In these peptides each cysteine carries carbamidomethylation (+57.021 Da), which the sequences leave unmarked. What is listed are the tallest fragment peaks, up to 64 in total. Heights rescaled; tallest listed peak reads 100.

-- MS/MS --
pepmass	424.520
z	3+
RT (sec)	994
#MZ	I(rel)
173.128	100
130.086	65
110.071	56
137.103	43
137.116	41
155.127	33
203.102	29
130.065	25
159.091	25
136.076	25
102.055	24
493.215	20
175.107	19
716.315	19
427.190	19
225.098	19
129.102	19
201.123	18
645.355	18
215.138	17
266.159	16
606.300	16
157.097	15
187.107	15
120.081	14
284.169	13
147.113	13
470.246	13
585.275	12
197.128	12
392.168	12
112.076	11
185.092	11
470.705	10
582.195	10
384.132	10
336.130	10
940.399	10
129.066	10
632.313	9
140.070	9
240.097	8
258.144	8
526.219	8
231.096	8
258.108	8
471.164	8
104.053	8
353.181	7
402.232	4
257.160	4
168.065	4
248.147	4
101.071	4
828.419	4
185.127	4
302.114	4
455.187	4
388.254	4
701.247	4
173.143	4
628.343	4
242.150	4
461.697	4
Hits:
1. TTESHMDWEK(+8) [0.99]
Mods: a heavy SILAC label on K10 | Chemical formula: C47[13C]6H78N12[15N]2O20S | Monoisotopic mass: 1270.5380 Da | Backbone bonds with an ion: 8 of 9 | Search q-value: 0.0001 | Order not fixed by the main ion series: none
Fragment matches: 102.06 (E immonium) | 104.05 (M immonium) | 110.07 (H immonium) | 137.12 (y1-H2O) | 155.13 (y1) | 159.09 (W immonium) | 175.11 (a2) | 185.09 (b2-H2O) | 203.10 (b2) | 266.16 (y2-H2O) | 284.17 (y2) | 384.13 (HMD internal) | 427.19 (y6^2) | 455.19 (TESH internal) | 461.70 (y7-H2O^2) | 470.25 (y3) | 470.71 (y7^2) | 471.16 (SHMD internal) | 526.22 (y8-H2O^2) | 585.28 (y4) | 716.32 (y5) | 940.40 (y7)

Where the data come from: Biological source: Homo sapiens. Sample details: strain: HEK293T; material: nuclear extract pull-down; extract: mononucleosome pull-down, in-gel digest; bait: H2AK119ub1 mononucleosome and unmodified H2A mononucleosome mixed. Proteolysis: trypsin. The peptide ions were fragmented by HCD; the mass spectrometer was Q Exactive.